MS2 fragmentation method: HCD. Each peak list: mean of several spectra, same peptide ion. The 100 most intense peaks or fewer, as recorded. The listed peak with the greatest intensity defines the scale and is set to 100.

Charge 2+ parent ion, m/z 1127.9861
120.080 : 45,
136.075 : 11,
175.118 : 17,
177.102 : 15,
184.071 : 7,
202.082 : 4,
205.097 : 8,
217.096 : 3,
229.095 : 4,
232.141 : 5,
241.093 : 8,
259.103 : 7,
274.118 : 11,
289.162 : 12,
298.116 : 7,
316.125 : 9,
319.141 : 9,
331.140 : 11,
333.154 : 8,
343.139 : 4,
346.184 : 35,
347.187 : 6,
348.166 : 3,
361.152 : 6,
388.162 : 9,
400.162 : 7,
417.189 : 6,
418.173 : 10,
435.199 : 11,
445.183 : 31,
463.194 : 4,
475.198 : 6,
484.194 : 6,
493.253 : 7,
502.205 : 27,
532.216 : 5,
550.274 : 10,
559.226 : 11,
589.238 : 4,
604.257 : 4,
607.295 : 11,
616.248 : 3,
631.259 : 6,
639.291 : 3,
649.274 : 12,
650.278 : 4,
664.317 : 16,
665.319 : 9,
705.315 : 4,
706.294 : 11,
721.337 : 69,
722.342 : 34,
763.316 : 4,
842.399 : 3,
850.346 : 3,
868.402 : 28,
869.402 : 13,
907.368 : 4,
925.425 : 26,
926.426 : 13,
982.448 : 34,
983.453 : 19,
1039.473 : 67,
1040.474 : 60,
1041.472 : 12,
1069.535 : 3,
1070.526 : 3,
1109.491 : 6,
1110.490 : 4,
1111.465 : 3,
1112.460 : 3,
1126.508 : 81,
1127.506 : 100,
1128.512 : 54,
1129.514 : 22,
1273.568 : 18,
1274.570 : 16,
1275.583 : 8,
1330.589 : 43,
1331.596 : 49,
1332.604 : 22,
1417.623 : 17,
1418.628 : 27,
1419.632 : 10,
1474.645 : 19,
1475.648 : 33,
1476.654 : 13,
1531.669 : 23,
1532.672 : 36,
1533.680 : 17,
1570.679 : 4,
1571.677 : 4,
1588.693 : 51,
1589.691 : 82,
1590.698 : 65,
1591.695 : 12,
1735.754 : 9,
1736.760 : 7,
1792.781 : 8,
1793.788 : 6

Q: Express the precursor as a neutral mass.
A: 2253.958 Da = 2 × (m/z − 1.00728).

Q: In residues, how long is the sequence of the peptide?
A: The peptide is 28 residues long.

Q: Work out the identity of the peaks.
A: 175.118 = y1 | 232.141 = y2 | 289.162 = y3 | 346.184 = y4 | 493.253 = y5 | 550.274 = y6 | 607.295 = y7 | 664.317 = y8 | 721.337 = y9 | 868.402 = y10 | 925.425 = y11 | 982.448 = y12 | 1039.473 = y13 | 1417.623 = y17 | 1474.645 = y18 | 1531.669 = y19 | 1588.693 = y20 | 1735.754 = y21 | 1792.781 = y22 | 205.097 = b2 | 319.141 = b4 | 463.194 = b6 | 1570.679 = y20-18 | 445.183 = b6-18 | 502.205 = b7-18 | 649.274 = b8-18 | 706.294 = b9-18 | 763.316 = b10-18 | 907.368 = b12-18 | 1111.465 = b14-18 | 177.102 = a2 | 435.199 = a6 | 184.071 = GGS-18 internal | 202.082 = GGS internal | 229.095 = GGGG internal | 259.103 = GGGS internal | 120.080 = imm. F | 347.187 = y4 isotope | 650.278 = b8-18 isotope | 665.319 = y8 isotope | 722.342 = y9 isotope | 869.402 = y10 isotope | 926.426 = y11 isotope | 983.453 = y12 isotope | 1040.474 = y13 isotope | 1041.472 = y13 2nd isotope | 1112.460 = b14-18 isotope | 1418.628 = y17 isotope | 1419.632 = y17 2nd isotope | 1475.648 = y18 isotope | 1476.654 = y18 2nd isotope | 1532.672 = y19 isotope | 1533.680 = y19 2nd isotope | 1571.677 = y20-18 isotope | 1589.691 = y20 isotope | 1590.698 = y20 2nd isotope | 1591.695 = y20 3rd isotope | 1736.760 = y21 isotope | 1793.788 = y22 isotope

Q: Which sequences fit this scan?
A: GFGGGSGFGGGSGFSGGGFGGGGFGGGR (confidence 0.99)

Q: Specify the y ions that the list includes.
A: y1, y2, y3, y4, y5, y6, y7, y8, y9, y10, y11, y12, y13, y17, y18, y19, y20, y21 and y22.

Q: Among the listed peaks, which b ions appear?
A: b2, b4 and b6.